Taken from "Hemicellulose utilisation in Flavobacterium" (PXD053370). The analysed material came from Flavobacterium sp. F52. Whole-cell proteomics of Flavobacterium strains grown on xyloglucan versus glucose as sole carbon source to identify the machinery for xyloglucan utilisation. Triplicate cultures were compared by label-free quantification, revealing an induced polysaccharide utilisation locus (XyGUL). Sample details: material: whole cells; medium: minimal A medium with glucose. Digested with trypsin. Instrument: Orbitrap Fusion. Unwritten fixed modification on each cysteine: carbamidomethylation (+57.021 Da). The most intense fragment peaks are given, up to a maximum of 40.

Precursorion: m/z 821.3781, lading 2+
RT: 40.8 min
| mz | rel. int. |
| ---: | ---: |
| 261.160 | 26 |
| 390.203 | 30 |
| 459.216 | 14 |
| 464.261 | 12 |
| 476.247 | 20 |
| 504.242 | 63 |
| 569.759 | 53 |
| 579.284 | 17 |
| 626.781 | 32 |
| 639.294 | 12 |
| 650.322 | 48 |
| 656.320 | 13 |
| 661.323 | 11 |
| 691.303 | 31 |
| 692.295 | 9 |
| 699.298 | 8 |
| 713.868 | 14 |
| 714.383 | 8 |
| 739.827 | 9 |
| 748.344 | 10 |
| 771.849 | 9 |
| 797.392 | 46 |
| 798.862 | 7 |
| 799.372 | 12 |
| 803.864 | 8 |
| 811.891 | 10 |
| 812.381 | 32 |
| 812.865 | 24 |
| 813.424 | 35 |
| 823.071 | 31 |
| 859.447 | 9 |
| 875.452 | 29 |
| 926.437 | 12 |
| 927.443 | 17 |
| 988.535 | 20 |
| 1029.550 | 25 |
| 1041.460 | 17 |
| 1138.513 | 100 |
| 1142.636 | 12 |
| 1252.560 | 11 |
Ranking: {"FLENPDEFADAFAR": "99%"}
Mods: none
Chemical formula: C75H104N18O24
Backbone bonds with an ion: 9 of 13
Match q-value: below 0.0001
Source protein: Catalase-peroxidase (katG, A0ABY0LPS5)
Location: 414-427
Neutral mass: 1640.742 Da
Order not fixed by the main ion series: F1-L2, A11-R14
Explained peaks: 261.160 = b(2), 390.203 = b(3), 464.261 = y(4), 476.247 = a(4), 504.242 = b(4), 569.759 = y(10)++, 579.284 = y(5), 626.781 = y(11)++, 650.322 = y(6), 691.303 = y(12)++, 699.298 = b(6)-NH3, 797.392 = y(7), 812.381 = parent-H2O++, 812.865 = parent-NH3++, 926.437 = y(8), 1041.460 = y(9), 1138.513 = y(10), 1252.560 = y(11)